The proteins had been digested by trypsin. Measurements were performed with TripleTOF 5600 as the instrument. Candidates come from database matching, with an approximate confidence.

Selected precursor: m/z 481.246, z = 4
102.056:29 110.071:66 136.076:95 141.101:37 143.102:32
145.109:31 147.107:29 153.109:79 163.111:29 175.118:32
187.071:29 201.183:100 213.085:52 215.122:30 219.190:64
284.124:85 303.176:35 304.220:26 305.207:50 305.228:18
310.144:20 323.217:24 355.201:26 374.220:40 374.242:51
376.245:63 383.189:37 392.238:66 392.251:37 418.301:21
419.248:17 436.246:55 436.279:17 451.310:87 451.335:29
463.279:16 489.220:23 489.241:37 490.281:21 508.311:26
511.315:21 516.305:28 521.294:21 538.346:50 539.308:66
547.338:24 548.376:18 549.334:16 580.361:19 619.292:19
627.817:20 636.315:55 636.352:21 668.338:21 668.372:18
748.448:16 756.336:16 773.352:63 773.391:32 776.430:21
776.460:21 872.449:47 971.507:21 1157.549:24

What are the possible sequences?
1. [iTRAQ8plex]-SFEPDAVVHFGEQR 0.99

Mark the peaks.
imm(E): 102.056
imm(H): 110.071
y1+: 175.118
int. PDA: 284.124
y2+: 303.176
tag ion: 305.207
y5-NH3++: 310.144
int. PDAV: 383.189
b1+: 392.238
y4+: 489.241
a2+: 511.315
b2-H2O+: 521.294
b2+: 539.308
y5-NH3+: 619.292
y11++: 627.817
y5+: 636.315
b3+: 668.372
y6-NH3+: 756.336
y6+: 773.352
y7+: 872.449
y8+: 971.507
y10+: 1157.549

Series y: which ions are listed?
y1, y2, y4, y5, y6, y7, y8, y10 and y11.